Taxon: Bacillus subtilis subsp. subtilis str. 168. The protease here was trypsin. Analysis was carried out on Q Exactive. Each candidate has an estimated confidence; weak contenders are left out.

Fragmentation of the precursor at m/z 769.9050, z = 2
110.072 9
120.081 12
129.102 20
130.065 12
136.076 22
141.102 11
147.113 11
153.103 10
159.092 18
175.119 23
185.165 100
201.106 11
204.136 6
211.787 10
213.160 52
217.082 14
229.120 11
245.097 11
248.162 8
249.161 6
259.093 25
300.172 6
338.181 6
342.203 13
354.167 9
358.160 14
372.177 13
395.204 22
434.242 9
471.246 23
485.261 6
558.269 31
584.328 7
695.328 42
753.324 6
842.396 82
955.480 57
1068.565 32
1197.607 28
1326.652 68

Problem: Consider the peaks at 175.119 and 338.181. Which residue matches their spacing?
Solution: The two peaks differ by 163.062; this matches tyrosine (Y), residue mass 163.063.

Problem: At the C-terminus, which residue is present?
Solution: Arginine (R)

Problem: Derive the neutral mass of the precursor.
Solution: From (m/z − 1.00728) × 2 we get 1537.795 Da.

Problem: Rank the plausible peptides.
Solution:
* IVEELLFHYGYR | 0.99

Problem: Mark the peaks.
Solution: {"a2": 185.165, "y6": 842.396, "y10": 1326.652, "y7": 955.480, "b2": 213.160, "y5": 695.328, "y8": 1068.565, "y4": 558.269, "y9": 1197.607, "internal EE": 259.093, "y1": 175.119, "b4": 471.246, "y3": 395.204, "imm Y": 136.076, "internal VEE": 358.160, "internal EEL": 372.177, "b3": 342.203, "imm F": 120.081, "internal VE": 229.120, "internal EEL-H2O": 354.167, "imm H": 110.072, "b5": 584.328, "y2": 338.181, "internal EELL": 485.261}

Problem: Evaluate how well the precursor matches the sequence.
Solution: The deviation from the calculated m/z of 769.9037 is +1.6 ppm.

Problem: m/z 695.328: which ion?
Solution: mz=695.328; ion=y5; description=the last 5 residues (HYGYR), charge 1+